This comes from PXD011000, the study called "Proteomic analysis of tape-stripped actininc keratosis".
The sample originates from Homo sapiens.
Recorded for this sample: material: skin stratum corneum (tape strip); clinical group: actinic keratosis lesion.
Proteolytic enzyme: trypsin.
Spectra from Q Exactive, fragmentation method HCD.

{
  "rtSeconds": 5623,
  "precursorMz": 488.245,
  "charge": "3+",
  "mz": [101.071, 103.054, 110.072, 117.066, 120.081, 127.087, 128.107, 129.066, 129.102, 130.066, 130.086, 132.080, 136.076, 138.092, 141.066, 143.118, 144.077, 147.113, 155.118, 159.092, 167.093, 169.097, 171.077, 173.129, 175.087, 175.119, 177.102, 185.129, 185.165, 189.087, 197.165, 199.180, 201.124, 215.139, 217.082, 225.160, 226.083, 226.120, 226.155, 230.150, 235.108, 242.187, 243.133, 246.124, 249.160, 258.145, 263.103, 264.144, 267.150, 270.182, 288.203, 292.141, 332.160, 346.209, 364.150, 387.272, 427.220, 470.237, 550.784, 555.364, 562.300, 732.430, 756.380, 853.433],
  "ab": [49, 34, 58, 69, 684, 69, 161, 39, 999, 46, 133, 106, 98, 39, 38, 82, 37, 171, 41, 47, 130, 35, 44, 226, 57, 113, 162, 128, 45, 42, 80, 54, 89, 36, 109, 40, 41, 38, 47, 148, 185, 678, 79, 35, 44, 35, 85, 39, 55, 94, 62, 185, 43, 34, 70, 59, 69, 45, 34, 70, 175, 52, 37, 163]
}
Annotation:
110.072 → immonium H
120.081 → immonium F
129.102 → y1-18
130.086 → y1-17
147.113 → y1
173.129 → a2
201.124 → b2
364.150 → internal TDF
427.220 → y7^2
562.300 → y5
756.380 → y6
853.433 → y7
Sequences that fit:
* VTDFFPH(cam)PGFNK [40%]
Measured neutral mass: 1461.713 Da